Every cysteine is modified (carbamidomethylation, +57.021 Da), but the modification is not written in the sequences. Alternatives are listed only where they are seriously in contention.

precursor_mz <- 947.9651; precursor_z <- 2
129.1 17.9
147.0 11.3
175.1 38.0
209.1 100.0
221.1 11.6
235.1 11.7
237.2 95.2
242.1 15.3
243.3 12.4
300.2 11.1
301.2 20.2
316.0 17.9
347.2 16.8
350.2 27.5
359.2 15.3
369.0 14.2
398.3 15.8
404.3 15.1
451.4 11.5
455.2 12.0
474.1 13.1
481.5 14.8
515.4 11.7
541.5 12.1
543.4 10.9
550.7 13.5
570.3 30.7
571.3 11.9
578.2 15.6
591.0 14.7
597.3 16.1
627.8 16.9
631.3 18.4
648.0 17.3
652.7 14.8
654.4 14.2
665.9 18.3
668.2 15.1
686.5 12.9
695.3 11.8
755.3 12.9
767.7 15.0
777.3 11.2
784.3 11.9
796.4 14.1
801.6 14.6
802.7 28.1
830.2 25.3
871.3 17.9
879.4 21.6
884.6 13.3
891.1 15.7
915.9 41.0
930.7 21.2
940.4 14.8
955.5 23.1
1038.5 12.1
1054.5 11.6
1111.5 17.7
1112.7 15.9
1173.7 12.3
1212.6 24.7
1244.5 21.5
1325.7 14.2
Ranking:
#1 HVMSDITGVAEKEWHR | 0.99
Modifications: none
Chemical formula: C82H127N25O25S
Monoisotopic mass: 1893.9156 Da
Precursor error: +0.0 ppm
Backbone bonds with an ion: 10 of 15
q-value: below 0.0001
Observed mass: 1893.916 Da
Fragment matches: {"y1": 175.1, "a2": 209.1, "b2": 237.2, "b3-H2O": 350.2, "b4": 455.2, "b5": 570.3, "b5 isotope": 571.3, "y5": 755.3, "b7": 784.3, "y14++": 830.2, "y15++": 879.4, "b9": 940.4, "y7": 955.5, "y8": 1054.5, "y9": 1111.5, "y10": 1212.6, "y11": 1325.7}

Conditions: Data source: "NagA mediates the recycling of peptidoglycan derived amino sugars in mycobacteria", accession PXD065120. Sample source (organism): Mycolicibacterium smegmatis. The sample: material: whole cells; medium: Middlebrook 7H9; time: mid-exponential phase (OD600 0.8); genotype: wild type. Digestion enzyme: trypsin. Recorded on Orbitrap Fusion. MS2 resolution: low (0.5 m/z tolerance).